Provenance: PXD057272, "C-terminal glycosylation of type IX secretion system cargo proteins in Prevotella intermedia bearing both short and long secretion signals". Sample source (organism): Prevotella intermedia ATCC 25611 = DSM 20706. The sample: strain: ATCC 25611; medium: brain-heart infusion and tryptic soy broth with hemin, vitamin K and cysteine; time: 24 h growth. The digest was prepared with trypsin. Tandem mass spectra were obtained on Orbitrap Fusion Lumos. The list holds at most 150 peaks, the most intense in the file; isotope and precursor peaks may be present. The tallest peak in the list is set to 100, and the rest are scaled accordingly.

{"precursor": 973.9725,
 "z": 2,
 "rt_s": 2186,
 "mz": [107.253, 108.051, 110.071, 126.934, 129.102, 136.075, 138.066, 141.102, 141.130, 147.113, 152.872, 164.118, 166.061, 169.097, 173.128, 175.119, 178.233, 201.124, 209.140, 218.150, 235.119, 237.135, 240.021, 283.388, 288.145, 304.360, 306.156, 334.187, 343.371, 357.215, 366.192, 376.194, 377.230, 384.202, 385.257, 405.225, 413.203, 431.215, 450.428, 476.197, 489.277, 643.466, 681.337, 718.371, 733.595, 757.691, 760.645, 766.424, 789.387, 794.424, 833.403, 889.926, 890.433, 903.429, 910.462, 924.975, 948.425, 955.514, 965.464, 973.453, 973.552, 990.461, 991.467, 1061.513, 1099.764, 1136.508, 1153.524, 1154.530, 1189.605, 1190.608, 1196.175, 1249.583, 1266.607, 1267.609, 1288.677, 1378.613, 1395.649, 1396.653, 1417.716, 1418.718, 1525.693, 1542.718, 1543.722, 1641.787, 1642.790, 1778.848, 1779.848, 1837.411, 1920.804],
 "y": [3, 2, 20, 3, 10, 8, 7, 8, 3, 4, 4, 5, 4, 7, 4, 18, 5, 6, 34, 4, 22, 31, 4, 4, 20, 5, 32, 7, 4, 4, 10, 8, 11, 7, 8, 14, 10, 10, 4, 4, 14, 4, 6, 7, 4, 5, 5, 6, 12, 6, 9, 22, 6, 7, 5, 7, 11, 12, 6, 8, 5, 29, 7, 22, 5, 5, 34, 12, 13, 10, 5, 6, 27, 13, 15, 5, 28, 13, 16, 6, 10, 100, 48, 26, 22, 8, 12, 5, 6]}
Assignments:
175.12,y1
376.19,y4
489.28,y5
789.39,y8
903.43,y9
990.46,y10
1153.52,y11
1266.61,y12
1395.65,y13
1542.72,y14
1641.79,y15
1778.85,y16
889.93,y16++
169.10,b2
306.16,b3
405.23,b4
681.34,b6
794.42,b7
1249.58,y12-NH3
1378.61,y13-NH3
1525.69,y14-NH3
288.15,b3-H2O
141.10,a2
377.23,a4
766.42,a7
965.46,precursor-NH3++
209.14,HV-CO internal
235.12,PH internal
237.14,HV internal
334.19,PHV internal
384.20,HVF internal
110.07,immonium H
136.08,immonium Y
890.43,y16++ iso1
991.47,y10 iso1
1154.53,y11 iso1
1267.61,y12 iso1
1396.65,y13 iso1
1543.72,y14 iso1
1642.79,y15 iso1
1779.85,y16 iso1
Possible sequences:
* APHVFELYSNGNELGSGR (secure, 99%)
Formula: C85H127N25O28
Precursor mass error: +1.1 ppm
Matched intensity: 69%
Probably mixed in: VTETVEVKLDDEELATR (2+), giving b2 201.12, b4 431.22, y6 718.37, y7 833.40, y8 948.43, y9 1061.51, y10 1189.61, y11 1288.68, y12 1417.72